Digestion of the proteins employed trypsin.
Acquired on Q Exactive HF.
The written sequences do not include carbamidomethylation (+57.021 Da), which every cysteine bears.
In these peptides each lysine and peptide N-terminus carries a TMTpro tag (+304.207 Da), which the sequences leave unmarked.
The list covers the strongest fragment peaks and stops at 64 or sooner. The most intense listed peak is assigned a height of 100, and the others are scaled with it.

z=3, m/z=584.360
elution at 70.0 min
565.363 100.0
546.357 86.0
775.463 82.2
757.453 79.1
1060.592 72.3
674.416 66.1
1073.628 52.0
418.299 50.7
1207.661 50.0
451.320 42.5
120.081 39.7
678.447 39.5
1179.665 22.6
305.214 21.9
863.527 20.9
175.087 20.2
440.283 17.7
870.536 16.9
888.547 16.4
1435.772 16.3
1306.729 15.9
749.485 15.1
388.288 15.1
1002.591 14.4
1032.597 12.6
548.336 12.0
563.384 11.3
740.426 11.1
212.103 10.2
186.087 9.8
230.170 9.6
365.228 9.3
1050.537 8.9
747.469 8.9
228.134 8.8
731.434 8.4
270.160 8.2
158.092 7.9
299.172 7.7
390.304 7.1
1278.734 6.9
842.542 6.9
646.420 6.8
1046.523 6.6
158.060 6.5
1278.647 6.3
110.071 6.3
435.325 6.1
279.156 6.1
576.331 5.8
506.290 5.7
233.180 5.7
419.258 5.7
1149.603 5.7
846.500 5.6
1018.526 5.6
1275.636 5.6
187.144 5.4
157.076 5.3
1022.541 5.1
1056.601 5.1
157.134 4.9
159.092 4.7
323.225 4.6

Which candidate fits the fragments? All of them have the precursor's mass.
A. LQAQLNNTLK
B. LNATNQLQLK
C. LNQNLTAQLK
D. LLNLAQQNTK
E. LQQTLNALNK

E
Ion types: b and y; matched: 3 for A, 2 for B, 2 for C, 2 for D and 12 for E.

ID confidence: 99%
Annotation:
451.320	y1
565.363	y2
678.447	y3
749.485	y4
863.527	y5
418.299	b1
546.357	b2
674.416	b3
775.463	b4
888.547	b5
1002.591	b6
1073.628	b7
548.336	y2-NH3
846.500	y5-NH3
757.453	b4-H2O
870.536	b5-H2O
1056.601	b7-NH3
390.304	a1
646.420	a3
747.469	a4
158.092	int. NA-CO
186.087	int. NA
228.134	int. LN
299.172	int. LNA
305.214	cleaved tag